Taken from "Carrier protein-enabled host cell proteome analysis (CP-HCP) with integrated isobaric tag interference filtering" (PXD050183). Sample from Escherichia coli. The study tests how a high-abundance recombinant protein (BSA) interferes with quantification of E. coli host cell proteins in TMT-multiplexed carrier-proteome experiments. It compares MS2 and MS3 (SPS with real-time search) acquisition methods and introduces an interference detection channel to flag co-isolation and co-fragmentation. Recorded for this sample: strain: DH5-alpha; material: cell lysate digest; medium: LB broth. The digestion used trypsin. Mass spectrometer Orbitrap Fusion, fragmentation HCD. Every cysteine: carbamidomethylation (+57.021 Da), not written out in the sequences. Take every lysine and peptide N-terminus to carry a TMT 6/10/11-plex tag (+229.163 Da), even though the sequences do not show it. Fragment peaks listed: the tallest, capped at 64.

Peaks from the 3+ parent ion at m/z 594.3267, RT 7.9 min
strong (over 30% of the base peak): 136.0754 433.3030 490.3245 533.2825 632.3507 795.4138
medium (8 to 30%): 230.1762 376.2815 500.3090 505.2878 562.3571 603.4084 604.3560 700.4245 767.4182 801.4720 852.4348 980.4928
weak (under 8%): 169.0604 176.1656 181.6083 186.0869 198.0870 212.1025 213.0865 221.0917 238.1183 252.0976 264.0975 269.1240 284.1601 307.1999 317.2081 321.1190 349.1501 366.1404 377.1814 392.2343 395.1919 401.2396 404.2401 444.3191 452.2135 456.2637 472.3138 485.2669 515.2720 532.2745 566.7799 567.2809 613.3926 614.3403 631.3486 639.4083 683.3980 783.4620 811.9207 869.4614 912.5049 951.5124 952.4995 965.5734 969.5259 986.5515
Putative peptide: SSEVYGQTN[Ammonia-loss]IGGK
Estimated probability: 75%
Lower-ranked matches: n/a
Observed mass: 1779.958 Da
Interpreted peaks: b4 at 632.3507, b3 at 533.2825, y3 at 490.3245, imm(Y) at 136.0754, y2 at 433.3030, b5 at 795.4138, b6 at 852.4348, y6 at 801.4720, a4 at 604.3560, y5 at 700.4245, y1 at 376.2815, a3 at 505.2878, b7 at 980.4928, y4 at 603.4084, a5 at 767.4182, y3-H2O at 472.3138, b2 at 404.2401, internal YG at 221.0917, internal GQ at 186.0869, y8 at 986.5515, y7-H2O++ at 456.2637, b1 at 317.2081, b4-H2O at 614.3403, y8-NH3 at 969.5259, a7 at 952.4995, y6-H2O at 783.4620, y6++ at 401.2396, y5-NH3 at 683.3980, y7-NH3 at 912.5049, b3-H2O at 515.2720, y8-NH3++ at 485.2669, y6-H2O++ at 392.2343